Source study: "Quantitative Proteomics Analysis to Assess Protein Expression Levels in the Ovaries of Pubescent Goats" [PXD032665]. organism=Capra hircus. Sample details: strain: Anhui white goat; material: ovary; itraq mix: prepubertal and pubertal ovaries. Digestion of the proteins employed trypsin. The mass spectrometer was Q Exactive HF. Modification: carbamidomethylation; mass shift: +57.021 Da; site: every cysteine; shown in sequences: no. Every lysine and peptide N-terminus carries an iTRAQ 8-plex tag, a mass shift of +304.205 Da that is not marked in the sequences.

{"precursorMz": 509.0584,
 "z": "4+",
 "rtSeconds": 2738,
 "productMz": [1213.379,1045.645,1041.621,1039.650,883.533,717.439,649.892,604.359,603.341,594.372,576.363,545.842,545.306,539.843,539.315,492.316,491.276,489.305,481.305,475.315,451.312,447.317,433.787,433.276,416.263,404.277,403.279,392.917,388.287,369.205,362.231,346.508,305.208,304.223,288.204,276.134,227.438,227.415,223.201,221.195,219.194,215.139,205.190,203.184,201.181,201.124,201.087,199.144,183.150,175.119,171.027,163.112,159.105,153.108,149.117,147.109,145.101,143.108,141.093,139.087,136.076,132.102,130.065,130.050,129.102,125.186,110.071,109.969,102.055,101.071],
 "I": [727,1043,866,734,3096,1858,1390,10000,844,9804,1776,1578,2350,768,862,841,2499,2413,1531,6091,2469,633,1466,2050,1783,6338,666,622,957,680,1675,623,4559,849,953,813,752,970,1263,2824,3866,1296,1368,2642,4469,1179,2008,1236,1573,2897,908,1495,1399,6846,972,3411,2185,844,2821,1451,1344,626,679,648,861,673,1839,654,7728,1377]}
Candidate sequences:
1. VAELEPLKEQLR | 99%
Chemical formula: C77[13C]14H157N23[15N]2O26
Calculated monoisotopic mass: 2032.2142 Da
Precursor mass error: -4.8 ppm
Bonds covered: 11 of 11
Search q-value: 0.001
Protein: Calcium-binding and coiled-coil domain-containing protein 1 (CALCOCO1, A0A452EX36)
Position in protein: 335-346
Protein's organism: Capra hircus
Observed mass: 2032.204 Da
Order taken from the database: none
Annotated peaks:
imm(Q)	101.071
imm(E)	102.055
y1	175.119
y2	288.204
b1	404.277
y3	416.263
a2	447.317
b2	475.315
y5^2	489.305
y4	545.306
y6^2	545.842
a3	576.363
y7^2	594.372
b3	604.359
y8-18^2	649.892
b4	717.439